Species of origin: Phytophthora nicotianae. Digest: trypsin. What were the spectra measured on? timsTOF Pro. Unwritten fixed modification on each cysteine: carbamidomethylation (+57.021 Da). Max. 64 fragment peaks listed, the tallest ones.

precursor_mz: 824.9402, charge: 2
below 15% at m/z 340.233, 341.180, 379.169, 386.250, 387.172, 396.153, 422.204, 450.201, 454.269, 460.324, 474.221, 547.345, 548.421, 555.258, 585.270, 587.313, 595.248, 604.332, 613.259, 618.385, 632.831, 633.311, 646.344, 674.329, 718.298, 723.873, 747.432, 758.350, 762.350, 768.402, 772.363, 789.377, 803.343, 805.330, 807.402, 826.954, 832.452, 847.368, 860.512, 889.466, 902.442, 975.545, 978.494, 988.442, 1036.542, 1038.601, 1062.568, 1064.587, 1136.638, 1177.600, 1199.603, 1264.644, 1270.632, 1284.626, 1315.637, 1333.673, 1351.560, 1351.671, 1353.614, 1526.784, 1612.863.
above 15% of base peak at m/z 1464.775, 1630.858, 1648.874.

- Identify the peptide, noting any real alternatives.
  LALSSDSDLEASILSK (near certain, 99%)

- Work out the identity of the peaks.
  1648.87 prec
1464.78 y14
1177.60 y11
1264.64 y12
1351.67 y13
618.39 y6
1062.57 y10
747.43 y7
975.55 y9
860.51 y8
547.35 y5
460.32 y4
1284.63 b13-H2O
768.40 y15++
723.87 y14-H2O++
789.38 b8
587.31 b6
674.33 b7
902.44 b9
1333.67 y13-H2O
646.34 a7
454.27 b5-H2O
632.83 y12++
Looks chimeric with: GGYTAYFGDLGVDSVK (2+, m/z 824.90): b5 450.20, y6 604.33, y8 832.45, y9 889.47, y10 1036.54, y11 1199.60, y12 1270.63